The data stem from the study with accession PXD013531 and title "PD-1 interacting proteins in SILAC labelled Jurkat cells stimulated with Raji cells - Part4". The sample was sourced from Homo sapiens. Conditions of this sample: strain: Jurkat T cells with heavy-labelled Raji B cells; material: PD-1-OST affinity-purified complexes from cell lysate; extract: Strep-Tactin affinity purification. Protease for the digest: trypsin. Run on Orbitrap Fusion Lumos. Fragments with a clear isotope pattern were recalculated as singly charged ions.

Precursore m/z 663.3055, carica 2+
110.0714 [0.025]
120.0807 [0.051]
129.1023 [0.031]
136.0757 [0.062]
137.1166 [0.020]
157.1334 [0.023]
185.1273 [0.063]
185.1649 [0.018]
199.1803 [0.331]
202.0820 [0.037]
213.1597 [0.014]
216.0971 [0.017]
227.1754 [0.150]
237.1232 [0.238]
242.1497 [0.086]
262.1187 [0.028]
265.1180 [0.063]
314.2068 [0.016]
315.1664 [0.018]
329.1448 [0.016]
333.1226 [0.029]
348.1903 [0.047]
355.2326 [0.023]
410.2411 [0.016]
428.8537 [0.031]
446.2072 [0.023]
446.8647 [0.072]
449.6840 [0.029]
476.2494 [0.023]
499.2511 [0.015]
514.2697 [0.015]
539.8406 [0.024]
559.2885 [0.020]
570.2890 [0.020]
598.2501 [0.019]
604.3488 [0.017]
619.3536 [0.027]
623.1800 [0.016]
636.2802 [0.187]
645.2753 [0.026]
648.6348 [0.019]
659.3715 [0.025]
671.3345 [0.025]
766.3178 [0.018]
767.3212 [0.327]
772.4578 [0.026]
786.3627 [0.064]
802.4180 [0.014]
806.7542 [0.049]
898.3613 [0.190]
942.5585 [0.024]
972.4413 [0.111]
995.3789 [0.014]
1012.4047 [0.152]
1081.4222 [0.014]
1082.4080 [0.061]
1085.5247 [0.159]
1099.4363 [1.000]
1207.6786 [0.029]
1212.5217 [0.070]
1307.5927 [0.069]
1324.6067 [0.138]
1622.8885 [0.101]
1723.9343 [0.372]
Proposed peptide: LLSNMMC[+57.0215]QYR[+10.0083] (confidence 0.99)
Modified residues: carbamidomethylation on C7 and a heavy SILAC label on R10 | Molecular formula: C48[13C]6H90N12[15N]4O16S3 | Precursor error: -0.1 ppm | Cleavages seen: 9 of 9 | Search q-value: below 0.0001 | Organism: Homo sapiens | Order not fixed by the main ion series: none
Fragment ions:
y1 +R[+10.0083]	185.1273
y2 +Y	348.1903
y3 +Q	476.2494
y4 +C[+57.0215]	636.2802
y5 +M	767.3212
y6 +M	898.3613
y6 2+	449.6840
y7 +N	1012.4047
y8 +S	1099.4363
y9 +L	1212.5217
b2 +LL	227.1754
b3 +S	314.2068
b5 +NM	559.2885
y7-NH3	995.3789
y8-H2O	1081.4222
y8-NH3	1082.4080
y9-NH3 2+	598.2501
b4-H2O	410.2411
a2	199.1803
SN internal	202.0820
LSN internal	315.1664
SNM internal	333.1226
LSNM internal	446.2072
imm(Y)	136.0757